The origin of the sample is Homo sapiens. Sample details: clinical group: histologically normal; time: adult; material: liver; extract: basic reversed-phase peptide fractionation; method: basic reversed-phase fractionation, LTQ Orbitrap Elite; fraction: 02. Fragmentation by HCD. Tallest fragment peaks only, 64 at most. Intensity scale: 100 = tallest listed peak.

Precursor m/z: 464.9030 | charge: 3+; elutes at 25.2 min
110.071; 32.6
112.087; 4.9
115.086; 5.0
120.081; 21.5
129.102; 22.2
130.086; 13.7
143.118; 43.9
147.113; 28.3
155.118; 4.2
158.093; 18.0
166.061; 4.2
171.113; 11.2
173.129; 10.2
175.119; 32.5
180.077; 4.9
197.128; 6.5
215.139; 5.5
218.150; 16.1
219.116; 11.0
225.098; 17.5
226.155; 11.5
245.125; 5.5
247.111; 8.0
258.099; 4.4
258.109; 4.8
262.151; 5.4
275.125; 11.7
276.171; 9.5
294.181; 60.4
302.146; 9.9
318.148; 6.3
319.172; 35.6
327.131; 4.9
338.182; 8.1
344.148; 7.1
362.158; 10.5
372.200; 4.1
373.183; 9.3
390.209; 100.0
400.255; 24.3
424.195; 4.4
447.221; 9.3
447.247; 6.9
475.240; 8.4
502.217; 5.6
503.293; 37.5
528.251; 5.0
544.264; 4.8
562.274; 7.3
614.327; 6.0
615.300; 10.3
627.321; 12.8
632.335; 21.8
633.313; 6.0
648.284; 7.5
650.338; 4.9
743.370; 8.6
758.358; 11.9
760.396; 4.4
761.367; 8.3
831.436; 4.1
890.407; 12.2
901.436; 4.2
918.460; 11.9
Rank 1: LSHHSAQELAGSR
Estimated confidence: confident
Mods: none; Monoisotopic mass: 1391.6906 Da; Explained intensity: 55%; Bonds covered: 10 of 12; Source protein: Hydroxymethylglutaryl-CoA synthase, mitochondrial (HMGCS2, P54868); Residues whose order the peaks leave open: L1-H3
Peak labels: 110.071 H immonium, 112.087 R-NH3 immonium, 158.093 y1-NH3+, 173.129 a2+, 175.119 y1+, 225.098 int SH, 245.125 y2-NH3+, 258.109 int QE, 262.151 y2+, 275.125 int HH, 302.146 y3-NH3+, 319.172 y3+, 338.182 b3+, 344.148 int SHH-H2O, 362.158 int SHH, 372.200 y4-H2O+, 373.183 y4-NH3+, 390.209 y4+, 424.195 int HSAQ, 447.247 a4+, 475.240 b4+, 503.293 y5+, 544.264 b5-H2O+, 562.274 b5+, 614.327 y6-H2O+, 615.300 b6-H2O+, 632.335 y6+, 633.313 b6+, 760.396 y7+, 761.367 b7+, 831.436 y8+, 890.407 b8+, 901.436 y9-NH3+, 918.460 y9+